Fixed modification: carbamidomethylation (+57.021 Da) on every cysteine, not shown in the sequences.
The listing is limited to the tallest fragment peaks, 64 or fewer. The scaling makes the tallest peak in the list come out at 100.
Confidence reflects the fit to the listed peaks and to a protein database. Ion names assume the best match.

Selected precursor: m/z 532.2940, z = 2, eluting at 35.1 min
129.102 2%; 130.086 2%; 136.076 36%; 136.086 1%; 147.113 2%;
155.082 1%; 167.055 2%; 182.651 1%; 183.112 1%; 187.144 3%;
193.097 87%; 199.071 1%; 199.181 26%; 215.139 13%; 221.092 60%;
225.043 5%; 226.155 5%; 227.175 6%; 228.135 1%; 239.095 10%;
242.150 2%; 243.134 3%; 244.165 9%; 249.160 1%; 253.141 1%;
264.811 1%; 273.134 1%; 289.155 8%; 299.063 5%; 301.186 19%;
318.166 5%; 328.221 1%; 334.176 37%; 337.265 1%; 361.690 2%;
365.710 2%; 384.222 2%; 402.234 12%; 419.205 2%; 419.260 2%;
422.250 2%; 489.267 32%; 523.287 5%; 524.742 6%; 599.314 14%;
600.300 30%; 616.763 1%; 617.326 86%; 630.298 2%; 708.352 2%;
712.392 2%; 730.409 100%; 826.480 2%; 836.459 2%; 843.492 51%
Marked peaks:
129.10 → y1-H2O
130.09 → y1-NH3
136.08 → immonium Y
147.11 → y1
155.08 → int GP
193.10 → a2
199.18 → int LI-CO
221.09 → b2
226.16 → y2-H2O
227.18 → int LI
242.15 → int IQ
244.17 → y2
301.19 → y3
334.18 → b3
365.71 → y7 2+
384.22 → y4-H2O
402.23 → y4
422.25 → y8 2+
489.27 → y5
523.29 → precursor-H2O 2+
599.31 → y6-H2O
600.30 → y6-NH3
617.33 → y6
712.39 → y7-H2O
730.41 → y7
843.49 → y8
Peptide candidates: {"GYLIQSTGPK": 0.99}
Modifications: none; Protein's organism: Homo sapiens; Stretches of unproven order: G1-Y2

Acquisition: This one is from Homo sapiens. Fragmentation = HCD.